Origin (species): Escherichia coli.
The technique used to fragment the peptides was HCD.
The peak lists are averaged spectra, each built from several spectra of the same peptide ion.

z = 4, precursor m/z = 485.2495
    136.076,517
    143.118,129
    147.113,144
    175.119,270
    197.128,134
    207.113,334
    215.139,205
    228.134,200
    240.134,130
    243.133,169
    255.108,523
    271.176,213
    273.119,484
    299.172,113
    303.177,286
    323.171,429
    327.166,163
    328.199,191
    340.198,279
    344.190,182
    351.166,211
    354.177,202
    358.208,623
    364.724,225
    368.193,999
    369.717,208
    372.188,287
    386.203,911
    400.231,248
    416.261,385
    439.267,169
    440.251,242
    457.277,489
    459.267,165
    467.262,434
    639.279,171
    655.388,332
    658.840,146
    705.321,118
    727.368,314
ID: AYLHHLDRC[Carbamidomethyl]NEILGAR
Conf.: high, 90%
Calculated mass: 1936.9690 Da
Explained intensity: 20%
Organism: Escherichia coli
Order not fixed by the main ion series: A1-H4, L6-E11, G14-A15
Matched peaks: 136.076 = Imm-Y, 175.119 = y1, 207.113 = a2, 303.177 = y3, 416.261 = y4, 658.840 = y11^2+, 705.321 = b11^2+, 727.368 = y12^2+